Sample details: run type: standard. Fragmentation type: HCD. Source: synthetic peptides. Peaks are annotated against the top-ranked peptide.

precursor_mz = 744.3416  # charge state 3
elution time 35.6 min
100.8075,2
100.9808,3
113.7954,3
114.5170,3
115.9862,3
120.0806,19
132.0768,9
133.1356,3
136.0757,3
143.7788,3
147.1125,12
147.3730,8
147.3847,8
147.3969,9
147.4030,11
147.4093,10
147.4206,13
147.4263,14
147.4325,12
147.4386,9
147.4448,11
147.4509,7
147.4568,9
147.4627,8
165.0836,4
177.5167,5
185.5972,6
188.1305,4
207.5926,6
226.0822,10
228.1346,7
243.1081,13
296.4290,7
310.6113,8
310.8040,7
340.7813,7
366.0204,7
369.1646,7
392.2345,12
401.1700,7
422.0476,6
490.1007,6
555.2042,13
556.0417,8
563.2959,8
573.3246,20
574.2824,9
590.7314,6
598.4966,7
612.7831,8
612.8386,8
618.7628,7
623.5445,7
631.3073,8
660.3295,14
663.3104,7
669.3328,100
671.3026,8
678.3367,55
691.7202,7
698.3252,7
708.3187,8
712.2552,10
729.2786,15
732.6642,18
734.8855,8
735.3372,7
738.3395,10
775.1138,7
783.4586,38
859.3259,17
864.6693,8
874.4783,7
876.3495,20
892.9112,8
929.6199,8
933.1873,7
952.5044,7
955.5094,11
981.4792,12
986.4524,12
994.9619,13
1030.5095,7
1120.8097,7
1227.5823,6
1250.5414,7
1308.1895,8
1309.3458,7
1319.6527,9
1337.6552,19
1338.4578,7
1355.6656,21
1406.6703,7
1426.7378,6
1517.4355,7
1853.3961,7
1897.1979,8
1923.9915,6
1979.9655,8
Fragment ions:
147.1125  y1 +K
573.3246  y5
783.4586  y7 +PL
392.2345  y7^2
955.5094  y9 +GD
1355.6656  y13
678.3367  y13^2
994.9619  y19^2
243.1081  b2 +NQ
729.2786  b7
876.3495  b8 +F
563.2959  y11-H2O^2
1337.6552  y13-H2O
669.3328  y13-H2O^2
892.9112  y17-H2O^2
986.4524  y19-NH3^2
226.0822  b2-NH3
712.2552  b7-NH3
859.3259  b8-NH3
738.3395  precursor-H2O^3
120.0806  immonium F
Candidate peptides: {"NQGEENGFPDSTGDPLPEISK": "90%"}
PTMs: none | Precursor neutral mass: 2230.003 Da | Order not shown by the fragments: N1-Q2, G3-G7, P9-T12, G13-D14, P15-L16, P17-S20